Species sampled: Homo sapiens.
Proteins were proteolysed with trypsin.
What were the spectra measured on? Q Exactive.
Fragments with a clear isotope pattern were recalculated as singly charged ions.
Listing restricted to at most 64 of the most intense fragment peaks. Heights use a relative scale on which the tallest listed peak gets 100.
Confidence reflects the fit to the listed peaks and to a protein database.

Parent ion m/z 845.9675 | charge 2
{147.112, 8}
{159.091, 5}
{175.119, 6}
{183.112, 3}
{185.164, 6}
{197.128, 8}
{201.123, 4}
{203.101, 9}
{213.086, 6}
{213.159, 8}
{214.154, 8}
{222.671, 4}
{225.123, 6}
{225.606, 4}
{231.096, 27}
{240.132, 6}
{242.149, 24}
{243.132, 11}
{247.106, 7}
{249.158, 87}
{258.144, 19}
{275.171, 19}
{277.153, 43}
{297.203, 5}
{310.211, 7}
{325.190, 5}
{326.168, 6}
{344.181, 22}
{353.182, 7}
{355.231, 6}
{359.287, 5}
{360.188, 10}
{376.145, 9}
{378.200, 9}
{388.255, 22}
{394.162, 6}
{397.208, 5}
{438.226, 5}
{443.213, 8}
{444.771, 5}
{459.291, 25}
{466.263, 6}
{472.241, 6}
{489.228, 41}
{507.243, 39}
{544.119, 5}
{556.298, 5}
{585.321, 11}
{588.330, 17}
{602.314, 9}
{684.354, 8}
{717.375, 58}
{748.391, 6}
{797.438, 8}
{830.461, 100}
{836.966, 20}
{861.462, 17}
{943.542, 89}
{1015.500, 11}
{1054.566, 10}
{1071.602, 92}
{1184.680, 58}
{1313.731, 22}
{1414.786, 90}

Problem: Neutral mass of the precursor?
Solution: The expression (m/z − 1.00728) × 2 evaluates to 1689.920 Da.

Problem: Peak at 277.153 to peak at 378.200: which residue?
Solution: Here the gap is 101.047, a match for threonine (T) with its residue mass of 101.048.

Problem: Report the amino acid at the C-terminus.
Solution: Lysine [K].

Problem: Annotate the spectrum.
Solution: 147.112 y1 +K, 275.171 y2 +Q, 388.255 y3 +L, 459.291 y4 +A, 588.330 y5 +E, 717.375 y6 +E, 830.461 y7 +I, 943.542 y8 +L, 1071.602 y9 +Q, 1184.680 y10 +L, 1313.731 y11 +E, 1414.786 y12 +T, 277.153 b2 +IY, 378.200 b3 +T, 507.243 b4 +E, 748.391 b6 +LQ, 861.462 b7 +L, 258.144 y2-NH3, 1054.566 y9-NH3, 360.188 b3-H2O, 489.228 b4-H2O, 602.314 b5-H2O, 249.158 a2, 836.966 prec-H2O++, 203.101 int(TE-CO), 213.086 int(TE-H2O), 214.154 int(LQ-CO), 225.123 int(EL-H2O), 231.096 int(TE), 242.149 int(LQ), 243.132 int(EL), 326.168 int(TEL-H2O), 344.181 int(TEL), 355.231 int(LQL), 394.162 int(YTE), 443.213 int(IEEA), 472.241 int(TELQ)

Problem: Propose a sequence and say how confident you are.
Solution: IYTELQLIEEALQK 99%

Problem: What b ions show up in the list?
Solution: b2, b3, b4, b6 and b7.